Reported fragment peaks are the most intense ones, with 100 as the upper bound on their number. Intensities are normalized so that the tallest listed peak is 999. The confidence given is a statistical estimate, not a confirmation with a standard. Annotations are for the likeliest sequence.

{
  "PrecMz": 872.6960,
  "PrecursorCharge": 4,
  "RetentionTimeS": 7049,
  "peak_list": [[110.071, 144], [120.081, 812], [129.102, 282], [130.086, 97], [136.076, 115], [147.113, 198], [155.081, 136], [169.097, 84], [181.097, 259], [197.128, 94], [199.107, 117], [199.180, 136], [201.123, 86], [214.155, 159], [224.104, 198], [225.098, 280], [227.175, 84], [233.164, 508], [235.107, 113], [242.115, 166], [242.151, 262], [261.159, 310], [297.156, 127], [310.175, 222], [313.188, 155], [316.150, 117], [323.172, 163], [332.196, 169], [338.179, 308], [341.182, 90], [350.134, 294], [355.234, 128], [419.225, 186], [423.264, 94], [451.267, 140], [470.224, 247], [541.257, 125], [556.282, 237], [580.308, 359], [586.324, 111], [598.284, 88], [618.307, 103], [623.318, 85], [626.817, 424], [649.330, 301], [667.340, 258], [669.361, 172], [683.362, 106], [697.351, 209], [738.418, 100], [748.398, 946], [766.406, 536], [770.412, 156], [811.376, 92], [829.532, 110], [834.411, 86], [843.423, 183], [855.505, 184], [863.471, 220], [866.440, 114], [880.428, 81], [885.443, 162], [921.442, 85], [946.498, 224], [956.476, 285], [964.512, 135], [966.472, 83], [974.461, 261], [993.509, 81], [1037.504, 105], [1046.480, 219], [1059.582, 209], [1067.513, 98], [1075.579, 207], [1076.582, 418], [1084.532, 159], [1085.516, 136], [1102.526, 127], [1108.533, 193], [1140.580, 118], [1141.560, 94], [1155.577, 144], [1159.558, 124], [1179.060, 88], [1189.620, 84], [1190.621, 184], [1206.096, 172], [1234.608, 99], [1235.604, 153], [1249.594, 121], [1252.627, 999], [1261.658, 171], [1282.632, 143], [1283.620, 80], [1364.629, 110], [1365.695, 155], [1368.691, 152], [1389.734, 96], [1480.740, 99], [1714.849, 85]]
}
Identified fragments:
| m/z | ion |
|---|---|
| 147.11 | y1 |
| 261.16 | y2 |
| 332.20 | y3 |
| 419.23 | y4 |
| 556.28 | y5 |
| 669.36 | y6 |
| 770.41 | y7 |
| 885.44 | y8 |
| 956.48 | y9 |
| 1084.53 | y10 |
| 1155.58 | y11 |
| 1252.63 | y12 |
| 626.82 | y12²⁺ |
| 1365.70 | y13 |
| 683.36 | y13²⁺ |
| 1480.74 | y14 |
| 1714.85 | y16 |
| 1206.10 | y24²⁺ |
| 225.10 | b2 |
| 338.18 | b3 |
| 451.27 | b4 |
| 580.31 | b5 |
| 667.34 | b6 |
| 766.41 | b7 |
| 863.47 | b8 |
| 964.51 | b9 |
| 129.10 | y1-H2O |
| 130.09 | y1-NH3 |
| 470.22 | y9-NH3²⁺ |
| 1067.51 | y10-NH3 |
| 1234.61 | y12-H2O |
| 1235.60 | y12-NH3 |
| 618.31 | y12-NH3²⁺ |
| 649.33 | b6-H2O |
| 748.40 | b7-H2O |
| 946.50 | b9-H2O |
| 1059.58 | b10-H2O |
| 738.42 | a7 |
| 155.08 | int. PG |
| 169.10 | int. PA |
| 181.10 | int. PT-H2O |
| 197.13 | int. VP |
| 199.11 | int. PT |
| 199.18 | int. IL-CO |
| 224.10 | int. PGS-H2O |
| 227.18 | int. IL |
| 235.11 | int. SF |
| 242.12 | int. PGS |
| 297.16 | int. PAQ |
| 316.15 | int. ESV |
| 341.18 | int. PGSV |
| 350.13 | int. SFD |
| 110.07 | imm(H) |
| 120.08 | imm(F) |
Peptide call: SHILESVPTLPGSVEAGVSFDLPAQADTLHSANK 99%
Formula: C153H243N41O52 | Monoisotopic mass: 3486.7631 Da | Precursor error: -2.3 ppm | Cleavages seen: 24 of 33 | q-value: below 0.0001 | Organism: Mus musculus | Order not shown by the fragments: S1-H2, P11-V18, S19-F20

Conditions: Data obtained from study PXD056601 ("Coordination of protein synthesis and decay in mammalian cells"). Taxonomy: Mus musculus. The peptides come from proteins digested with trypsin. The fragmentation method was HCD, and the measurements were made on Orbitrap Exploris 480.